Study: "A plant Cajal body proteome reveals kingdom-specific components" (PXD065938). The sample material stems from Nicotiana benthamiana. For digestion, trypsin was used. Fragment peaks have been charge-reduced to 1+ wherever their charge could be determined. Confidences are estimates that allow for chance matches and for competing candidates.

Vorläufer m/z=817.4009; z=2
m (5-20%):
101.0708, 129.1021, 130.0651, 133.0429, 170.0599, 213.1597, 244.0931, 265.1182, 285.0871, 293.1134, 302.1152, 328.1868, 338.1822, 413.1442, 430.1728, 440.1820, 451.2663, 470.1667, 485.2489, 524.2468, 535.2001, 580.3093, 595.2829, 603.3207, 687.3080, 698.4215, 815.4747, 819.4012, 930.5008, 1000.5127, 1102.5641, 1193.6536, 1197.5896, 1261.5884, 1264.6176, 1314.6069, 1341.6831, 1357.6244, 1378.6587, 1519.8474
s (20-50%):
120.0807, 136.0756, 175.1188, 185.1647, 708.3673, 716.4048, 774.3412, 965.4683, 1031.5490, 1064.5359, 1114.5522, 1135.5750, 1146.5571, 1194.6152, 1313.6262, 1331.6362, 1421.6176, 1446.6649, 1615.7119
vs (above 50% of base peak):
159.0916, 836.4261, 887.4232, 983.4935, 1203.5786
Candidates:
- EYFYTDVLQATQR (90%)
Chemical formula: C74H108N18O24 | Cleavages seen: 8 of 12 | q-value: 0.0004 | Measured neutral mass: 1632.787 Da
Annotated peaks:
* 101.0708 = imm Q
* 120.0807 = imm F
* 136.0756 = imm Y
* 175.1188 = y1
* 265.1182 = a2
* 293.1134 = b2
* 328.1868 = internal-DVL
* 440.1820 = b3
* 603.3207 = y5
* 716.4048 = y6
* 815.4747 = y7
* 930.5008 = y8
* 1031.5490 = y9
* 1194.6152 = y10
* 1341.6831 = y11